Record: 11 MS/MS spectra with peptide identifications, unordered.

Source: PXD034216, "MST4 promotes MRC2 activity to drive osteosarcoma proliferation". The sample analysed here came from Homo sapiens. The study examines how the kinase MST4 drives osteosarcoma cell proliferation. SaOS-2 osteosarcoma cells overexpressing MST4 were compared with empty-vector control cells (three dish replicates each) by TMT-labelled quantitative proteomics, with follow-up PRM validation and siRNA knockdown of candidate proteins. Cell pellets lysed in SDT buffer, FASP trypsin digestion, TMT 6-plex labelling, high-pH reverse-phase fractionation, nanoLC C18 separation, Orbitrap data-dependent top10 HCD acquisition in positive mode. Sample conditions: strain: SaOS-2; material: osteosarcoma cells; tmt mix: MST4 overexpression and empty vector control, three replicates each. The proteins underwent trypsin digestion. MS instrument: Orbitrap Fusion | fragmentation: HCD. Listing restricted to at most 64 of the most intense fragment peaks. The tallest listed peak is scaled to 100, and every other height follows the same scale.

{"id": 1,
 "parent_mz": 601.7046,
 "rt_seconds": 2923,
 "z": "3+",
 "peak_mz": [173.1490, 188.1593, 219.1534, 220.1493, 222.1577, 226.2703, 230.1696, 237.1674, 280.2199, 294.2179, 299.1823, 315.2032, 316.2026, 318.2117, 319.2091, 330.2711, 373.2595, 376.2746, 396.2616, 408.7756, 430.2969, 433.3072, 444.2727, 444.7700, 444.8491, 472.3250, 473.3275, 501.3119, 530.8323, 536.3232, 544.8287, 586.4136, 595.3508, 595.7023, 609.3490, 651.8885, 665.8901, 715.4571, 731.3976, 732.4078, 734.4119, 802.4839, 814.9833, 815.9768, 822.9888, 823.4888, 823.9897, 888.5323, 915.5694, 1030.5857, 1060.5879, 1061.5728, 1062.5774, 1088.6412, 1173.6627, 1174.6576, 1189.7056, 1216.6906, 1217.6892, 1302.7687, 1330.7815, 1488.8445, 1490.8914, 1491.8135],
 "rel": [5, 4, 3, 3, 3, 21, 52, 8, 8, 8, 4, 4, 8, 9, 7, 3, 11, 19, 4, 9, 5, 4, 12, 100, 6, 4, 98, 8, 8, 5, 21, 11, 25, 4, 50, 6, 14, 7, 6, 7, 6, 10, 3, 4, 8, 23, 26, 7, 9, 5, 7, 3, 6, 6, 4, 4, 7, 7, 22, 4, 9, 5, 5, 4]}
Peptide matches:
- [TMT6plex]-K[TMT6plex]WDLSELPK[TMT6plex] (99%)
Error: +0.5 ppm | Precursor neutral mass: 1802.092 Da | Order taken from the database: W2-D3
Matched peaks: {"376.2746": "y1", "473.3275": "y2", "237.1674": "y2 2+", "586.4136": "y3", "715.4571": "y4", "802.4839": "y5", "915.5694": "y6", "294.2179": "b1 2+", "888.5323": "b3", "444.7700": "b3 2+", "501.3119": "b4 2+", "1088.6412": "b5", "544.8287": "b5 2+", "1217.6892": "b6", "609.3490": "b6 2+", "1330.7815": "b7", "665.8901": "b7 2+", "595.7023": "precursor-H2O 3+", "230.1696": "whole tag"}

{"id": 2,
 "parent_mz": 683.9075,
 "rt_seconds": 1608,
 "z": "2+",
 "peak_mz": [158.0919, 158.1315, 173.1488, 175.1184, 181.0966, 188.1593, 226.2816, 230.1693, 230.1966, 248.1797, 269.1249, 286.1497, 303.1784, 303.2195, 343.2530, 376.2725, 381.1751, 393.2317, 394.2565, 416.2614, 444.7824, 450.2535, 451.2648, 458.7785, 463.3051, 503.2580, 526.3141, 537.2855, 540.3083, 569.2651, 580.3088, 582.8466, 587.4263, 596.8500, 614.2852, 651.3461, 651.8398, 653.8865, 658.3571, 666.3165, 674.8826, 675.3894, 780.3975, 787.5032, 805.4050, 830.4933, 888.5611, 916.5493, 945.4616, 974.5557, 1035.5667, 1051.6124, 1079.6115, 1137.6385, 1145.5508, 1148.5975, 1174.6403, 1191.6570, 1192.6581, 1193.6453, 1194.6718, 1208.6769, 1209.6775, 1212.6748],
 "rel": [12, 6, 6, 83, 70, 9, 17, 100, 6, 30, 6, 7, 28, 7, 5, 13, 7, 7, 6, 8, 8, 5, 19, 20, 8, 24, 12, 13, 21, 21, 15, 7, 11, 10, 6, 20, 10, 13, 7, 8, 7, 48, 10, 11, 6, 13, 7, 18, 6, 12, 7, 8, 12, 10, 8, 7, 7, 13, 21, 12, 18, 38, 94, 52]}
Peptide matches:
- [TMT6plex]-K[TMT6plex]AEEYLR (90%)
Error: -1.3 ppm | Precursor neutral mass: 1365.800 Da | Order taken from the database: A2-E3
Matched peaks: {"175.1184": "y1", "451.2648": "y3", "580.3088": "y4", "587.4263": "b1", "787.5032": "b3", "916.5493": "b4", "458.7785": "b4 2+", "1079.6115": "b5", "540.3083": "b5 2+", "596.8500": "b6 2+", "158.0919": "y1-NH3", "1051.6124": "a5", "675.3894": "precursor-NH3 2+", "230.1693": "whole tag"}

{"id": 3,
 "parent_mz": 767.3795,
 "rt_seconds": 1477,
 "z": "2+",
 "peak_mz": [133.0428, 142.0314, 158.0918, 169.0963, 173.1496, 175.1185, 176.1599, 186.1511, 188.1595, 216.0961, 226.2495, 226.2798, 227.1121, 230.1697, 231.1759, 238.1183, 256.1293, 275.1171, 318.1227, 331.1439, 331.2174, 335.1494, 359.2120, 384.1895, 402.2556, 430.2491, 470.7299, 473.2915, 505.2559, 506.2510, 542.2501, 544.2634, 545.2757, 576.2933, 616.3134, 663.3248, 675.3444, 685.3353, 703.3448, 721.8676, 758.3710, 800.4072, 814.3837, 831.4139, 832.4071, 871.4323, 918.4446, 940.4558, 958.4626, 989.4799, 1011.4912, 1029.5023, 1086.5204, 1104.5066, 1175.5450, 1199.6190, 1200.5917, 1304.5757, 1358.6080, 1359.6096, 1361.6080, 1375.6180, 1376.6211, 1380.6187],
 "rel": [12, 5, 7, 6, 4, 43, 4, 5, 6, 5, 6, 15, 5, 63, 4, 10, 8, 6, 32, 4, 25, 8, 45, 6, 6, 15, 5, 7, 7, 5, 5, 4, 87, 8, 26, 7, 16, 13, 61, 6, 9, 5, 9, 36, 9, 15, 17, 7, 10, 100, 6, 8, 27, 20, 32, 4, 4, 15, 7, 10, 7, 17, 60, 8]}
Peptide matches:
- [TMT6plex]-EADASPASAGIC[Carbamidomethyl]R (99%)
Error: -0.7 ppm | Precursor neutral mass: 1532.744 Da | Order taken from the database: P6-A7
Matched peaks: {"175.1185": "y1", "335.1494": "y2", "505.2559": "y4", "576.2933": "y5", "663.3248": "y6", "831.4139": "y8", "918.4446": "y9", "989.4799": "y10", "1104.5066": "y11", "1175.5450": "y12", "359.2120": "b1", "430.2491": "b2", "545.2757": "b3", "616.3134": "b4", "703.3448": "b5", "871.4323": "b7", "958.4626": "b8", "1029.5023": "b9", "1086.5204": "b10", "1199.6190": "b11", "158.0918": "y1-NH3", "318.1227": "y2-NH3", "814.3837": "y8-NH3", "685.3353": "b5-H2O", "940.4558": "b8-H2O", "1011.4912": "b9-H2O", "331.2174": "a1", "402.2556": "a2", "758.3710": "precursor-H2O 2+", "169.0963": "internal PA", "216.0961": "internal SAG", "238.1183": "internal ASP-H2O", "256.1293": "internal ASP", "331.1439": "internal GIC[Carbamidomethyl]", "384.1895": "internal PASAG", "133.0428": "immonium C(cam)", "230.1697": "whole tag"}

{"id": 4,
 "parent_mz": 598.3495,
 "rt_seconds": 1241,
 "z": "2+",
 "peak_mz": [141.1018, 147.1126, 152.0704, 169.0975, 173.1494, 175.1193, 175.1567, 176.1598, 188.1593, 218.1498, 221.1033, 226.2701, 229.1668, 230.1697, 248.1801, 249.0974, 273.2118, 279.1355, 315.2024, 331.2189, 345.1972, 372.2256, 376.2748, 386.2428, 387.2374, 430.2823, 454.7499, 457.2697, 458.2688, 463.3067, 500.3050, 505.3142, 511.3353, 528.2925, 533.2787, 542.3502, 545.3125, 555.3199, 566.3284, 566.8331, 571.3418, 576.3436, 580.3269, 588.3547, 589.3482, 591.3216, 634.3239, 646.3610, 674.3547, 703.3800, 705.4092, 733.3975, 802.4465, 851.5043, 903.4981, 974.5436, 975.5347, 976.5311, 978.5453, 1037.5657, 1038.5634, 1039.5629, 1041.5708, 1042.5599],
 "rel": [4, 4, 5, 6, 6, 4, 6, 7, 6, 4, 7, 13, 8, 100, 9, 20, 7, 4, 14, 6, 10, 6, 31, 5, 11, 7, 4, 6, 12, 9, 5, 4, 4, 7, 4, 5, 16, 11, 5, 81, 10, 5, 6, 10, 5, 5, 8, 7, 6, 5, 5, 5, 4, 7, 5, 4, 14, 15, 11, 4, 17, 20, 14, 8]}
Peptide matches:
- [TMT6plex]-DTSTVSK[TMT6plex] (90%)
Error: -1.4 ppm | Precursor neutral mass: 1194.684 Da | Order taken from the database: T2-S3
Matched peaks: {"376.2748": "y1", "463.3067": "y2", "851.5043": "y6", "345.1972": "b1", "533.2787": "b3", "634.3239": "b4", "733.3975": "b5", "589.3482": "precursor-H2O 2+", "230.1697": "whole tag"}

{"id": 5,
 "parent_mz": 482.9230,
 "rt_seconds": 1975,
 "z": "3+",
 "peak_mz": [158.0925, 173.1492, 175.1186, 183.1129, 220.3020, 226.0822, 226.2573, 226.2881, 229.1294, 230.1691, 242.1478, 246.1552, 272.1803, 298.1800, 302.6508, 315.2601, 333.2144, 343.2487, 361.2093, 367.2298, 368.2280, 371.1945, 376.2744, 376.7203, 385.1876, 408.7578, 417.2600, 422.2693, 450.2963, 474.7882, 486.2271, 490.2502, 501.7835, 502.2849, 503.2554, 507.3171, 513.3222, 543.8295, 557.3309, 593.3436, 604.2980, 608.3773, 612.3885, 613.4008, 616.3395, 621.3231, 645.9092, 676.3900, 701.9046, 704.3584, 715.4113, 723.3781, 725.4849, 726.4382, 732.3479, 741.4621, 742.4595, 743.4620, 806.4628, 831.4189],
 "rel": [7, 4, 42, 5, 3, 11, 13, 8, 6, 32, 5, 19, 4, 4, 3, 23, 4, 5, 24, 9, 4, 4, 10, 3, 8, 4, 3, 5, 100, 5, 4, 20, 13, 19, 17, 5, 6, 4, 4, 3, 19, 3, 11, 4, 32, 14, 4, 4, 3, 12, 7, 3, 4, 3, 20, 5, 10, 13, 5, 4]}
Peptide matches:
- [TMT6plex]-MENQVLQEAR (99%)
Error: -1.9 ppm | Precursor neutral mass: 1445.747 Da | Order taken from the database: Q7-E8
Matched peaks: {"175.1186": "y1", "246.1552": "y2", "503.2554": "y4", "616.3395": "y5", "715.4113": "y6", "361.2093": "b1", "490.2502": "b2", "604.2980": "b3", "732.3479": "b4", "831.4189": "b5", "158.0925": "y1-NH3", "229.1294": "y2-NH3", "486.2271": "y4-NH3", "333.2144": "a1", "704.3584": "a4", "230.1691": "whole tag"}

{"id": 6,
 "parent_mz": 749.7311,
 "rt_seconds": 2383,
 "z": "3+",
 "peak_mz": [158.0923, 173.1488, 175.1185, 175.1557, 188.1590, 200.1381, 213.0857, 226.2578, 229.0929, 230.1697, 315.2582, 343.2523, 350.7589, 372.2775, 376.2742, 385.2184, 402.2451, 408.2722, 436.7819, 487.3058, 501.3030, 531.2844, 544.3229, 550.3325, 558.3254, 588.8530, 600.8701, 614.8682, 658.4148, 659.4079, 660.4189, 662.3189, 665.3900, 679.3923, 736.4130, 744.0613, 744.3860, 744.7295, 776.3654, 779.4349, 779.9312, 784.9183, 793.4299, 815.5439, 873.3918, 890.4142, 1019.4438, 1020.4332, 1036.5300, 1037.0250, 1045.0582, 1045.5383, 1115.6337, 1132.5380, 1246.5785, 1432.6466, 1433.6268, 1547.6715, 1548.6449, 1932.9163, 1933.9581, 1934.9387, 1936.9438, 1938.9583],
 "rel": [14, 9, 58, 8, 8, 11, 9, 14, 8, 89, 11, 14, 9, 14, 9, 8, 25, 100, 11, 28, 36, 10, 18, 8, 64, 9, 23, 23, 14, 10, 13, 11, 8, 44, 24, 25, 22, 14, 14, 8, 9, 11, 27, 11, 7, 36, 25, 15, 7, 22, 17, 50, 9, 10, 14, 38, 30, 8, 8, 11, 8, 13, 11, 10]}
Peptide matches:
- [TMT6plex]-LK[TMT6plex]DGENLENNMENLR (99%)
Error: -0.7 ppm | Precursor neutral mass: 2246.171 Da | Order taken from the database: N13-L14
Matched peaks: {"175.1185": "y1", "402.2451": "y3", "531.2844": "y4", "662.3189": "y5", "776.3654": "y6", "890.4142": "y7", "1019.4438": "y8", "1132.5380": "y9", "1246.5785": "y10", "1432.6466": "y12", "1547.6715": "y13", "343.2523": "b1", "350.7589": "b2 2+", "815.5439": "b3", "408.2722": "b3 2+", "436.7819": "b4 2+", "501.3030": "b5 2+", "1115.6337": "b6", "558.3254": "b6 2+", "614.8682": "b7 2+", "679.3923": "b8 2+", "736.4130": "b9 2+", "793.4299": "b10 2+", "1037.0250": "b14 2+", "158.0923": "y1-NH3", "385.2184": "y3-NH3", "873.3918": "y7-NH3", "784.9183": "b10-NH3 2+", "315.2582": "a1", "744.0613": "precursor-NH3 3+", "229.0929": "internal NN", "230.1697": "whole tag"}

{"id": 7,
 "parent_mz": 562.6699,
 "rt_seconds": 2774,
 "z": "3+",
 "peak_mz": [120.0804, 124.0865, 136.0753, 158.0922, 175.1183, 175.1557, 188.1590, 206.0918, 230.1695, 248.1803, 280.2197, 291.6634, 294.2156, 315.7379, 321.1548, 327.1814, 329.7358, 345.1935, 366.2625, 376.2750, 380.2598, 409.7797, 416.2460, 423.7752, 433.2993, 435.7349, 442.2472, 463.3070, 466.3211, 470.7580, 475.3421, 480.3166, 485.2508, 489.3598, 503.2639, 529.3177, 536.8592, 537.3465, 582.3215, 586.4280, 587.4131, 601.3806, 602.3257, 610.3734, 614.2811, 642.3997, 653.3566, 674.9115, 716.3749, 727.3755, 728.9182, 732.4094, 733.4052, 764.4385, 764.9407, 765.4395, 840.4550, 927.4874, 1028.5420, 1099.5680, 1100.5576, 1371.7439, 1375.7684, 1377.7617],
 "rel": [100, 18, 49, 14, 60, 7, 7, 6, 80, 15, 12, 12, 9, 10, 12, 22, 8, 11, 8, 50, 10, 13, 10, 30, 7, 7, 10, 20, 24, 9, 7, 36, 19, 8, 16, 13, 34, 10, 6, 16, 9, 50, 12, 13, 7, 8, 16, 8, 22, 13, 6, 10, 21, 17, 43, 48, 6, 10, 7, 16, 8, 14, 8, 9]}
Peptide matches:
- [TMT6plex]-K[TMT6plex]ATSILEFYR (99%)
Error: -2.3 ppm | Precursor neutral mass: 1684.988 Da | Order taken from the database: none
Matched peaks: {"175.1183": "y1", "485.2508": "y3", "614.2811": "y4", "727.3755": "y5", "840.4550": "y6", "927.4874": "y7", "1028.5420": "y8", "1099.5680": "y9", "294.2156": "b1 2+", "329.7358": "b2 2+", "380.2598": "b3 2+", "423.7752": "b4 2+", "480.3166": "b5 2+", "536.8592": "b6 2+", "601.3806": "b7 2+", "674.9115": "b8 2+", "158.0922": "y1-NH3", "321.1548": "y2-NH3", "120.0804": "immonium F", "136.0753": "immonium Y", "230.1695": "whole tag"}

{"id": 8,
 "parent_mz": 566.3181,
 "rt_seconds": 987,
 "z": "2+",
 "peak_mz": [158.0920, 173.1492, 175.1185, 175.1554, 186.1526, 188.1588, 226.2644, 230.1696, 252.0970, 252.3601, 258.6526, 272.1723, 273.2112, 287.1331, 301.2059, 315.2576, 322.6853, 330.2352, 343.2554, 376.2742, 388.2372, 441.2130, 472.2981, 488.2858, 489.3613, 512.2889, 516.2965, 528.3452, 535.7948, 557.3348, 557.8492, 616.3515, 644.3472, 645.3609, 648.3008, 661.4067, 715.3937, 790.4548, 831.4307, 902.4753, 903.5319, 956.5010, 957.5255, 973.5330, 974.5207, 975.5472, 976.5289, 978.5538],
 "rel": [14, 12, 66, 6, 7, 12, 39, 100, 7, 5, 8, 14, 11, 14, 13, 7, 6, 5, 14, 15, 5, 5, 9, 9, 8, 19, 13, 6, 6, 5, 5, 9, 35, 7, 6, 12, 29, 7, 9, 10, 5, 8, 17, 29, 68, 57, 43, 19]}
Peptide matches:
- [TMT6plex]-ASQQAIER (99%)
Error: -2.7 ppm | Precursor neutral mass: 1130.622 Da | Order taken from the database: I6-E7
Matched peaks: {"175.1185": "y1", "488.2858": "y4", "616.3515": "y5", "831.4307": "y7", "301.2059": "b1", "388.2372": "b2", "516.2965": "b3", "644.3472": "b4", "715.3937": "b5", "957.5255": "b7", "158.0920": "y1-NH3", "287.1331": "y2-NH3", "273.2112": "a1", "230.1696": "whole tag"}

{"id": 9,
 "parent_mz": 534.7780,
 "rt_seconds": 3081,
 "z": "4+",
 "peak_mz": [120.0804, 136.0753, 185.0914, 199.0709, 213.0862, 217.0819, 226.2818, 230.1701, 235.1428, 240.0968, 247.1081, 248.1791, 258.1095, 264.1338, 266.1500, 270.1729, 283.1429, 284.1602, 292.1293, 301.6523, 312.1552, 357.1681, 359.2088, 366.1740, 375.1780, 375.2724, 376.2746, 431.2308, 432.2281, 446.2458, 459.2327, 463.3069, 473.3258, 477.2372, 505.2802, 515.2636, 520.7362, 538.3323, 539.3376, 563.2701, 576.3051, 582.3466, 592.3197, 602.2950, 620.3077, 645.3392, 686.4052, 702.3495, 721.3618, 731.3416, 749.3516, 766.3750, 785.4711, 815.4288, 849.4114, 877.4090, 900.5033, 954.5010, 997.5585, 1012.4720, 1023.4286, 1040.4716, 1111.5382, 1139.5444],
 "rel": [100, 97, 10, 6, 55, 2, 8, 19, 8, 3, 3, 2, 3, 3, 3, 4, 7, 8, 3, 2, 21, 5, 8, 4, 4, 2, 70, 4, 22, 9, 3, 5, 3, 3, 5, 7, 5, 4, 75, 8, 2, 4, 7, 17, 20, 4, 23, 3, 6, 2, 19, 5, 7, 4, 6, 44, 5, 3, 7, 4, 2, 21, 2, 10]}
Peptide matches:
- [TMT6plex]-ESSSEQYVPDVFYK[TMT6plex] (99%)
Error: +0.0 ppm | Precursor neutral mass: 2135.083 Da | Order taken from the database: none
Matched peaks: {"376.2746": "y1", "539.3376": "y2", "270.1729": "y2 2+", "686.4052": "y3", "785.4711": "y4", "900.5033": "y5", "997.5585": "y6", "359.2088": "b1", "446.2458": "b2", "620.3077": "b4", "749.3516": "b5", "877.4090": "b6", "1040.4716": "b7", "1139.5444": "b8", "515.2636": "b3-H2O", "602.2950": "b4-H2O", "731.3416": "b5-H2O", "505.2802": "a3", "849.4114": "a6", "1012.4720": "a7", "1111.5382": "a8", "185.0914": "internal PD-CO", "199.0709": "internal SE-H2O", "213.0862": "internal PD", "217.0819": "internal SE", "240.0968": "internal EQ-H2O", "258.1095": "internal EQ", "264.1338": "internal QY-CO", "292.1293": "internal QY", "312.1552": "internal VPD", "120.0804": "immonium F", "136.0753": "immonium Y", "230.1701": "whole tag"}

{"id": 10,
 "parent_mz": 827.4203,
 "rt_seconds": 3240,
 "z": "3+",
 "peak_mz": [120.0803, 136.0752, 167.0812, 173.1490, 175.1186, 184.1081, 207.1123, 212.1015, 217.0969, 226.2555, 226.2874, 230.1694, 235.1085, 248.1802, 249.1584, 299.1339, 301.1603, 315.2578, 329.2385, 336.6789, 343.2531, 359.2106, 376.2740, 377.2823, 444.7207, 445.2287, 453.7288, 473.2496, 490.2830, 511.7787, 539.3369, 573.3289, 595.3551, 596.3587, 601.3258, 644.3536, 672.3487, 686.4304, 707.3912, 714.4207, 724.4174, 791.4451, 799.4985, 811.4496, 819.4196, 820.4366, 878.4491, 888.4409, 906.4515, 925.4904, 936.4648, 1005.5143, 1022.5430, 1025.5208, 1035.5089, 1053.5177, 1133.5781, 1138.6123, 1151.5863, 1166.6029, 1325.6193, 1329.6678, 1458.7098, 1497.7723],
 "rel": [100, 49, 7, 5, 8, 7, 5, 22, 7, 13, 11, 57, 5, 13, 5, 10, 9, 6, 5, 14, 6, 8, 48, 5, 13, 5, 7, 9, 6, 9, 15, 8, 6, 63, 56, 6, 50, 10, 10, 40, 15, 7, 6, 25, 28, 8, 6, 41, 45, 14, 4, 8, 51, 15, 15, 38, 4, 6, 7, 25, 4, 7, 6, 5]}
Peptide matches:
- [TMT6plex]-ENQAFSFLYEPNSQGYK[TMT6plex] (99%)
Error: -1.4 ppm | Precursor neutral mass: 2479.239 Da | Order taken from the database: Q3-A4
Matched peaks: {"376.2740": "y1", "539.3369": "y2", "596.3587": "y3", "724.4174": "y4", "811.4496": "y5", "925.4904": "y6", "1022.5430": "y7", "511.7787": "y7 2+", "1151.5863": "y8", "359.2106": "b1", "473.2496": "b2", "672.3487": "b4", "819.4196": "b5", "906.4515": "b6", "1053.5177": "b7", "1166.6029": "b8", "1329.6678": "b9", "1458.7098": "b10", "707.3912": "y4-NH3", "1005.5143": "y7-NH3", "1133.5781": "y8-H2O", "888.4409": "b6-H2O", "1035.5089": "b7-H2O", "644.3536": "a4", "878.4491": "a6", "1025.5208": "a7", "1138.6123": "a8", "184.1081": "internal PN-CO", "207.1123": "internal FS-CO", "212.1015": "internal PN", "217.0969": "internal FS-H2O", "235.1085": "internal FS", "299.1339": "internal PNS", "120.0803": "immonium F", "136.0752": "immonium Y", "230.1694": "whole tag"}

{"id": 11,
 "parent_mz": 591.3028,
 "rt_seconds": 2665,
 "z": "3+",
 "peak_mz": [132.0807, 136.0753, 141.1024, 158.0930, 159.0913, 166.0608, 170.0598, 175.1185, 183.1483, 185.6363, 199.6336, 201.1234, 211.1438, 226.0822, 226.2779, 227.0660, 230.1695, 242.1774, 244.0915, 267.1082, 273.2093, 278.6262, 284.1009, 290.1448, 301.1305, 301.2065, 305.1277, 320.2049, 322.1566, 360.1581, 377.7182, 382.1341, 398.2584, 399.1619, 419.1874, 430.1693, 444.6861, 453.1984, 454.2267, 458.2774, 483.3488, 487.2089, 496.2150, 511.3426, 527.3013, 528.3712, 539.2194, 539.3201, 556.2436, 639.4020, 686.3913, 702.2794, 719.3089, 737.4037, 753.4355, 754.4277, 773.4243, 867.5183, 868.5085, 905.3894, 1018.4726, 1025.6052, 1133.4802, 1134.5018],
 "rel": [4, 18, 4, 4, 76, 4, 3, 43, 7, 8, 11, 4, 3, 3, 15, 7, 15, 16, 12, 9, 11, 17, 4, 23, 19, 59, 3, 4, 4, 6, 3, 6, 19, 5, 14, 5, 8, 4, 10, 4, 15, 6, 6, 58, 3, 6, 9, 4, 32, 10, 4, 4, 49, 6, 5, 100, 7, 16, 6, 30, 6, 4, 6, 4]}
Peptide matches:
- [TMT6plex]-APIQDIWYHEDR (99%)
Error: -1.5 ppm | Precursor neutral mass: 1770.887 Da | Order taken from the database: none
Matched peaks: {"175.1185": "y1", "290.1448": "y2", "419.1874": "y3", "556.2436": "y4", "278.6262": "y4 2+", "719.3089": "y5", "360.1581": "y5 2+", "905.3894": "y6", "453.1984": "y6 2+", "1018.4726": "y7", "301.2065": "b1", "398.2584": "b2", "511.3426": "b3", "639.4020": "b4", "754.4277": "b5", "867.5183": "b6", "158.0930": "y1-NH3", "539.2194": "y4-NH3", "702.2794": "y5-NH3", "444.6861": "y6-NH3 2+", "737.4037": "b5-NH3", "273.2093": "a1", "483.3488": "a3", "183.1483": "internal PI-CO", "211.1438": "internal PI", "244.0915": "internal QD", "267.1082": "internal HE", "301.1305": "internal YH", "382.1341": "internal HED", "430.1693": "internal YHE", "454.2267": "internal PIQD", "487.2089": "internal WYH", "136.0753": "immonium Y", "159.0913": "immonium W", "230.1695": "whole tag"}